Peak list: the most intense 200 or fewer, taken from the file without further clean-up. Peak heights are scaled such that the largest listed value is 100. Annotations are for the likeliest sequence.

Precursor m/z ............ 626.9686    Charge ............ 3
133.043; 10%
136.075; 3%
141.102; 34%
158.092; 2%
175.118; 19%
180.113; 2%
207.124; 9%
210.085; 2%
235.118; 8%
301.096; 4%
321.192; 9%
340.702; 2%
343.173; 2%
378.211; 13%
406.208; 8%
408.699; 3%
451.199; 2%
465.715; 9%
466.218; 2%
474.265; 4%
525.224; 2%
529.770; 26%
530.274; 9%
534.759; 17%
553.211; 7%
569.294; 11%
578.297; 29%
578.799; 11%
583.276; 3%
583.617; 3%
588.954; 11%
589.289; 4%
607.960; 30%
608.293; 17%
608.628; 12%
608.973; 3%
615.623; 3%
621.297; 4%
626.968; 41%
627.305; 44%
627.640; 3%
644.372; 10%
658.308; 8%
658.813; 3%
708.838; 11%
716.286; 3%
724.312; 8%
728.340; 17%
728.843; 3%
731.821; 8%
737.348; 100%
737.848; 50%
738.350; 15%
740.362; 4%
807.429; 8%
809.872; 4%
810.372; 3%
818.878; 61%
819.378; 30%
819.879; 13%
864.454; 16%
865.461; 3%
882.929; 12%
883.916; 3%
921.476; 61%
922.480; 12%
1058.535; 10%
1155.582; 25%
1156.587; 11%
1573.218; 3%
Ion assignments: 133.043 is imm(C(cam)), 136.075 is imm(Y), 158.092 is y1-NH3, 175.118 is y1, 207.124 is internal PH-CO, 235.118 is internal PH, 378.211 is a2, 406.208 is b2, 474.265 is y4, 529.770 is y10²⁺, 530.274 is y10²⁺ M+1, 569.294 is y11-H2O²⁺, 578.297 is y11²⁺, 578.799 is y11²⁺ M+1, 621.297 is precursor-NH3³⁺, 626.968 is precursor³⁺, 627.305 is precursor³⁺ M+1, 627.640 is precursor³⁺ M+2, 644.372 is y6, 658.308 is y12²⁺, 658.813 is y12²⁺ M+1, 708.838 is y13²⁺, 724.312 is b5, 728.340 is y14-H2O²⁺, 728.843 is y14-H2O²⁺ M+1, 731.821 is b13²⁺, 737.348 is y14²⁺, 737.848 is y14²⁺ M+1, 738.350 is y14²⁺ M+2, 807.429 is y7, 809.872 is y15-H2O²⁺, 810.372 is y15-H2O²⁺ M+1, 818.878 is y15²⁺, 819.378 is y15²⁺ M+1, 819.879 is y15²⁺ M+2, 864.454 is y8, 865.461 is y8 M+1, 921.476 is y9, 922.480 is y9 M+1, 1058.535 is y10, 1155.582 is y11, 1156.587 is y11 M+1
Suggested sequence: K(gg)YGTC(cam)PHGGYGLGLER [confident, 99%]
PTMs: a diglycine remnant of ubiquitin on K1 and carbamidomethylation on C5; Protein match: Asparagine--tRNA ligase, cytoplasmic (Nars1, Q8BP47); Taxon: Mus musculus; Precursor neutral mass: 1877.884 Da

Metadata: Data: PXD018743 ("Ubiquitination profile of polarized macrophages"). The sample was taken from Mus musculus. Sample details: material: macrophages; treatment: vehicle (PBS); extract: K-ε-GG ubiquitin remnant peptide enrichment. Digestion: trypsin. How were the spectra acquired? On Q Exactive, using HCD.